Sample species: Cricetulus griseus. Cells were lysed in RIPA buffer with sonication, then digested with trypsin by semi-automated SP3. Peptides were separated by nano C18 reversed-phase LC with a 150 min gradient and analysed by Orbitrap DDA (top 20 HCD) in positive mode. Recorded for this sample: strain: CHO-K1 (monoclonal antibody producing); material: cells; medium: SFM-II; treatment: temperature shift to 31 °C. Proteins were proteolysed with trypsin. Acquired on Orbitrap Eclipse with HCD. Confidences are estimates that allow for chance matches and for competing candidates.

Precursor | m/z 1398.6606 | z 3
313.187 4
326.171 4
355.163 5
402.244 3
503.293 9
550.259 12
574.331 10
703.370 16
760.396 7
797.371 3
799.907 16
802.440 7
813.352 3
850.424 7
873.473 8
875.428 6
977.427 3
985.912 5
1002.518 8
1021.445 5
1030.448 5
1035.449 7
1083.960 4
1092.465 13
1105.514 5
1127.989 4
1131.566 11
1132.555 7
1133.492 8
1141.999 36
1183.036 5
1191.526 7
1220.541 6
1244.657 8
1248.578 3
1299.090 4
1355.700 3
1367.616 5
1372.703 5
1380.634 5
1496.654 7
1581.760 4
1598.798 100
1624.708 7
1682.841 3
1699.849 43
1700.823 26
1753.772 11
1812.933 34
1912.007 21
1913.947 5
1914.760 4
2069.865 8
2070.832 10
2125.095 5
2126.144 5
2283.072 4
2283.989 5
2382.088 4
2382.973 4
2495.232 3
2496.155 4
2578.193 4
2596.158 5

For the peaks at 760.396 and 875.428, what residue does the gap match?
With a residue mass of 115.027, aspartate (D) matches the gap of 115.032.

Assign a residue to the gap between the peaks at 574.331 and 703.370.
The match is glutamate (E): gap 129.039, residue mass 129.043.

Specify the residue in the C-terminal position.
Residue: arginine (R).

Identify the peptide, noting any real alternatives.
SHPLDPIDTEDFEQEC[Carbamidomethyl]GVNVVLTPEQIEEAVEATINR - 0.99

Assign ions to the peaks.
y3	402.244
y4	503.293
y5	574.331
y6	703.370
y7	802.440
y8	873.473
y9	1002.518
y10	1131.566
y11	1244.657
y12	1372.703
y14	1598.798
y14^2+	799.907
y15	1699.849
y15^2+	850.424
y16	1812.933
y17	1912.007
y19	2125.095
b5	550.259
b7	760.396
b8	875.428
b10	1105.514
b11	1220.541
b12	1367.616
b13	1496.654
b14	1624.708
b15	1753.772
b17^2+	985.912
b18	2069.865
b18^2+	1035.449
b19^2+	1092.465
b20^2+	1141.999
b21	2382.088
b21^2+	1191.526
b23	2596.158
y12-NH3	1355.700
y14-NH3	1581.760
y15-NH3	1682.841
b19-NH3^2+	1083.960
b20-NH3^2+	1133.492
b21-NH3^2+	1183.036
b23-H2O	2578.193
VNV internal	313.187
PLD internal	326.171
PEQ internal	355.163

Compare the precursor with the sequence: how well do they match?
Calculation gives m/z 1398.6655, hence an error of -3.5 ppm.

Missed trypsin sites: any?
No missed cleavages.

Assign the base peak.
The identity of the m/z 1598.798 peak is y14: the last 14 residues (PEQIEEAVEATINR), charge 1+.

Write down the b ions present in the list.
b5, b7, b8, b10, b11, b12, b13, b14, b15, b17, b18, b19, b20, b21 and b23.